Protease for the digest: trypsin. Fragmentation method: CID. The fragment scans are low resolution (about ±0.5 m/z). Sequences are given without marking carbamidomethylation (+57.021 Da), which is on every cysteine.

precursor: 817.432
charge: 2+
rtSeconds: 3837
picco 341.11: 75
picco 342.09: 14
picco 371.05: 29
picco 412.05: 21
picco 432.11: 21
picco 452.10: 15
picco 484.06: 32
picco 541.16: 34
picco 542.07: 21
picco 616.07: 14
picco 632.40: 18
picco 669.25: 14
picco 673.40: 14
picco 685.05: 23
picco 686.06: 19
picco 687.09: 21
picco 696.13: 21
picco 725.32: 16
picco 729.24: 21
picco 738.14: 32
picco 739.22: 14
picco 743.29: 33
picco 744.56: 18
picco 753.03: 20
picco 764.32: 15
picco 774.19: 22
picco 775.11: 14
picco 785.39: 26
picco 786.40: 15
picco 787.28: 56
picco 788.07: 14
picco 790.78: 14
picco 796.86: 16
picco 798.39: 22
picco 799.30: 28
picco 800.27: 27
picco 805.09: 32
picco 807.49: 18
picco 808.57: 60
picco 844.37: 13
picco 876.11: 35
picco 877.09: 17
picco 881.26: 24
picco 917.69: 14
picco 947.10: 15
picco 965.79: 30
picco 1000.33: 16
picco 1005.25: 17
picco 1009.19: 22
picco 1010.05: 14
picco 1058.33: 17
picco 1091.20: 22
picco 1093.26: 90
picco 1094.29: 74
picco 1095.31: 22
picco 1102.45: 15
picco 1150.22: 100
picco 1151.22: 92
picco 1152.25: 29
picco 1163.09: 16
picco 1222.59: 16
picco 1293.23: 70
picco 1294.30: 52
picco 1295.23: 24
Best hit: ALDALGPDPVSWAPPK
Chance of being right: 0.99
Could also be: none found
Theoretical neutral mass: 1632.8512 Da
Explained intensity: 46%
Bonds covered: 7 of 15
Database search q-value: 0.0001
Annotation: y3+ (341.11); b4+ (371.05); y4+ (412.05); b5+ (484.06); b6+ (541.16); y12++ (632.40); y6+ (685.05); b8+ (753.03); precursor-H2O++ (808.57); y8+ (881.26); y10+ (1093.26); y10+ isotope (1094.29); y11+ (1150.22); y11+ isotope (1151.22); b12+ (1222.59); b13+ (1293.23); b13+ isotope (1294.30)